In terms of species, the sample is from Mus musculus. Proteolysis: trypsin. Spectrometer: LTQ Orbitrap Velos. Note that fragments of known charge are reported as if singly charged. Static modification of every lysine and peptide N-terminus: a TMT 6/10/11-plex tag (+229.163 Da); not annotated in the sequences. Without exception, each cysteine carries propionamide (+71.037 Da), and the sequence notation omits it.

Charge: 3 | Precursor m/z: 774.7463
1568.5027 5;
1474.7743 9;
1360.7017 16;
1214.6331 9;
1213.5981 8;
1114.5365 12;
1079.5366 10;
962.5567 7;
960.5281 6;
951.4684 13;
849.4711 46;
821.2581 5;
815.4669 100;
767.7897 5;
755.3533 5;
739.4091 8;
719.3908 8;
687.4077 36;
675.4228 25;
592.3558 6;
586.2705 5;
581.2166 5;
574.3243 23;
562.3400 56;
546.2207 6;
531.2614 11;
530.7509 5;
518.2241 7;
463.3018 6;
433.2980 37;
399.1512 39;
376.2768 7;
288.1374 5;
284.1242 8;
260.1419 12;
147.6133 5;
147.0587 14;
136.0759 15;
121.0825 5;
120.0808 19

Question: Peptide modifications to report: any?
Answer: Nope.

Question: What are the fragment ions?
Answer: {"376.28": "y1+ +K", "433.30": "y2+ +G", "562.34": "y3+ +E", "675.42": "y4+ +L", "849.47": "y5+ +C", "962.56": "y6+ +L", "574.32": "b3+ +CGI", "687.41": "b4+ +I", "815.47": "b5+ +Q", "260.14": "LC-CO internal", "284.12": "PGE internal", "288.14": "LC internal", "399.15": "PGED internal", "546.22": "PGEDF internal", "120.08": "F immonium", "121.08": "F immonium M+1"}

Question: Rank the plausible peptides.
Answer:
- CGIIQPGEDFLCLEGK	0.99

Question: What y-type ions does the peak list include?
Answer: y1, y2, y3, y4, y5 and y6.

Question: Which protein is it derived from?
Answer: Calcium-transporting ATPase (Atp2b3, Q0VF55), residues 719 to 734.

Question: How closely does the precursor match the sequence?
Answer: The calculated m/z equals 774.7461; accordingly, the error equals +0.2 ppm.

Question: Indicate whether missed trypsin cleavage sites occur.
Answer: Count: 0.